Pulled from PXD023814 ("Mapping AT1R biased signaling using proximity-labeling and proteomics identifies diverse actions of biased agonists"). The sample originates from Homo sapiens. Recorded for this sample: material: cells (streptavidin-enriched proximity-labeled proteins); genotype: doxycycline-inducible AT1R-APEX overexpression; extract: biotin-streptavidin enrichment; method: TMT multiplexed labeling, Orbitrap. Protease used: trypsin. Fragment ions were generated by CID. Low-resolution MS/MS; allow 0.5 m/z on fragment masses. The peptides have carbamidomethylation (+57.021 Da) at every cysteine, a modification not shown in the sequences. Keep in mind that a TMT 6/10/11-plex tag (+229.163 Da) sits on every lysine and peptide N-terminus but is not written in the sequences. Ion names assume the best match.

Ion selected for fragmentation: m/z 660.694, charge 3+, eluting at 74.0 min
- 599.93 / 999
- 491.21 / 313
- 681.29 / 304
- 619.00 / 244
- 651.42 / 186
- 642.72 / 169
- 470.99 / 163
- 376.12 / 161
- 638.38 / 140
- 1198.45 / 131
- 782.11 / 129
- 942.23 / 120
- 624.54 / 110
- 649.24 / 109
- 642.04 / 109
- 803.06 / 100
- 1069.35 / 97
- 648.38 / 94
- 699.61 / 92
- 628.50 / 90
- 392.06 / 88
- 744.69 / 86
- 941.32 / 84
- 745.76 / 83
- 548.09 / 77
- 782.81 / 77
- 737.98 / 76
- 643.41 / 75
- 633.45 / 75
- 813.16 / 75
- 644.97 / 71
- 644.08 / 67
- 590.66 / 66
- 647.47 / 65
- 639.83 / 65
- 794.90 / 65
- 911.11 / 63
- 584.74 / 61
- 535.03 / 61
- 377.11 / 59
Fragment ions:
376.12,y1 +K
491.21,y2 +D
619.00,y3 +Q
782.11,y4 +Y
911.11,y5 +E
584.74,y7++ +EQ
941.32,b6
1069.35,b7 +Q
535.03,b7++
1198.45,b8 +E
599.93,b8++
681.29,b9++ +Y
803.06,b11++ +QD
590.66,b8-H2O++
470.99,b2 or b6++
377.11,y1 13C
Best match: LQVELEQEYQDK (confidence 0.99)
PTMs: only the fixed ones
Monoisotopic mass: 1979.0617 Da
Explained intensity: 57%
Backbone bonds with an ion: 7 of 11
Protein match: 1-phosphatidylinositol 4,5-bisphosphate phosphodiesterase beta-1 (PLCB1, Q9NQ66)
Residues the ladder does not order: L1-L5